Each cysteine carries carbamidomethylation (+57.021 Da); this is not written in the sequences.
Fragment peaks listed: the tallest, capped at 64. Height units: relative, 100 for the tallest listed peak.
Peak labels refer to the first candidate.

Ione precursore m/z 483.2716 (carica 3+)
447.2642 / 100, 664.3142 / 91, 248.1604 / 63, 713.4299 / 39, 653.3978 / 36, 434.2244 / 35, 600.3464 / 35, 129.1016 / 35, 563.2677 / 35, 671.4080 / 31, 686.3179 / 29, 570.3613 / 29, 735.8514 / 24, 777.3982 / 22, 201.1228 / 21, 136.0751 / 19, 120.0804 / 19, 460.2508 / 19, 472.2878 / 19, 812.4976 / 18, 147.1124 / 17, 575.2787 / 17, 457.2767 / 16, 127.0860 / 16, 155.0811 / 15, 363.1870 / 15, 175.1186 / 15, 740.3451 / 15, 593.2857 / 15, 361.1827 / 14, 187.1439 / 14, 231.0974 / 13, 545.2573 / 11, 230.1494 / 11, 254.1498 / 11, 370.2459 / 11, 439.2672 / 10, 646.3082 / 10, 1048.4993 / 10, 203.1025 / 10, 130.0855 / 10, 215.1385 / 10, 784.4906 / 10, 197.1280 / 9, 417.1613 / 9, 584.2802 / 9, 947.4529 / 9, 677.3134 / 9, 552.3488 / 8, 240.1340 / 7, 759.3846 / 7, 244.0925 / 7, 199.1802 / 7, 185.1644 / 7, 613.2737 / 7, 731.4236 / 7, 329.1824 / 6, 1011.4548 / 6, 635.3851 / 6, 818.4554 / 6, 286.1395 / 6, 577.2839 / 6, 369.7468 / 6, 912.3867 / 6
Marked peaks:
147.1124  y1 +K
248.1604  y2 +T
363.1870  y3 +D
434.2244  y4 +A
563.2677  y5 +E
664.3142  y6 +T
777.3982  y7 +L
370.2459  b3 +KQL
457.2767  b4 +S
570.3613  b5 +L
671.4080  b6 +T
784.4906  b7 +L
129.1016  y1-H2O
130.0855  y1-NH3
230.1494  y2-H2O
545.2573  y5-H2O
646.3082  y6-H2O
759.3846  y7-H2O
240.1340  b2-NH3
120.0804  b2-H2O 2+
439.2672  b4-H2O
552.3488  b5-H2O
653.3978  b6-H2O
187.1439  int(LT-CO)
197.1280  int(LT-H2O)
201.1228  int(LS)
203.1025  int(TE-CO)
215.1385  int(LT)
231.0974  int(TE)
329.1824  int(QLS)
417.1613  int(TEAD)
Best hit: KQLSLTLTEADTK (99%)
Calculated mass: 1446.7930 Da
Error: -0.0 ppm
Backbone bonds with an ion: 10 of 12
Organism: Pisum sativum
Measured neutral mass: 1446.793 Da
Residues the ladder does not order: K1-L3

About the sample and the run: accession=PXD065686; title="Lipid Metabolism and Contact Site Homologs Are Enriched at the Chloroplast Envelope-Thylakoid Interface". The sample material stems from Lathyrus oleraceus. Sample details: material: chloroplast membrane fraction; extract: sucrose gradient membrane fraction, in-gel tryptic digest. Proteins were proteolysed with trypsin. Recorded on Orbitrap Eclipse.